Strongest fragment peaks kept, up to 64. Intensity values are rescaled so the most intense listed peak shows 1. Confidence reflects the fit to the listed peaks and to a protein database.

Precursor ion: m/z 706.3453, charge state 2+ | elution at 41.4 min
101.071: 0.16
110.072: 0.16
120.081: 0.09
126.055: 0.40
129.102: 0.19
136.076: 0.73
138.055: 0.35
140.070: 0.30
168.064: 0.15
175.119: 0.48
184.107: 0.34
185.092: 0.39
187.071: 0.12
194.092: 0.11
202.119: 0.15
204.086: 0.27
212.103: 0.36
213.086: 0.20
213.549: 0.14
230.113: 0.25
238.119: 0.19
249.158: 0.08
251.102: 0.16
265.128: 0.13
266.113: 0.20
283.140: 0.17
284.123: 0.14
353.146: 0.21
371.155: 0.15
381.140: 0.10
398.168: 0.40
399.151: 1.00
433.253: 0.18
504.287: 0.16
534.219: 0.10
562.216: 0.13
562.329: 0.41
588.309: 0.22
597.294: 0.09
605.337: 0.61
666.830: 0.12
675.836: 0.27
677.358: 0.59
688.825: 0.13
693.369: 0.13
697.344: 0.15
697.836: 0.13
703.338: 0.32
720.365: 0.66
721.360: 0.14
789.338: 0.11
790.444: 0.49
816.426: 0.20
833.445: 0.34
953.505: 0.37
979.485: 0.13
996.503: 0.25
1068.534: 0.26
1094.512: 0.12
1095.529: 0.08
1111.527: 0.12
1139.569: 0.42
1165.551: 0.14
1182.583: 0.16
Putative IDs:
- QTADYLDTASK[Carbamyl]R - 85%
Modifications: carbamylation on K11
Elemental formula: C58H94N18O23
Mass error: +1.5 ppm
Matched intensity: 52%
Bonds covered: 9 of 11
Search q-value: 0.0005
Precursor neutral mass: 1410.676 Da
Order not fixed by the main ion series: Q1-T2, S10-K11
Annotation: b4-17 399.151; imm(Y) 136.076; y6 720.365; y5 605.337; y1 175.119; b4-18 398.168; b2-18 212.103; y7 833.445; y6-17 703.338; b2 230.113; y8 996.503; y5-17 588.309; b2-17 213.086; y7-17 816.426; y3 433.253; b3-18 283.140; a1 101.071; y4 504.287; y10 1182.583; a2 202.119; prec-18^2 697.344; b3-17 284.123; y10-17 1165.551; b5-17 562.216; y8-17 979.485; prec-17^2 697.836; y9 1111.527; y9-17 1094.512; int. AD 187.071; b7-18 789.338

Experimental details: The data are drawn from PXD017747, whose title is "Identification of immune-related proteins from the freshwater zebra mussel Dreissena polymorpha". Origin (species): Dreissena polymorpha. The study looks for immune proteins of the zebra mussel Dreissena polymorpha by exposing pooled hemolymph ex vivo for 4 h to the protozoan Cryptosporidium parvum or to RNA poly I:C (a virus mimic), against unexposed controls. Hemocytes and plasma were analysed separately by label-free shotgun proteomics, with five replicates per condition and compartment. Proteolysis: trypsin. Spectrometer: Q Exactive HF.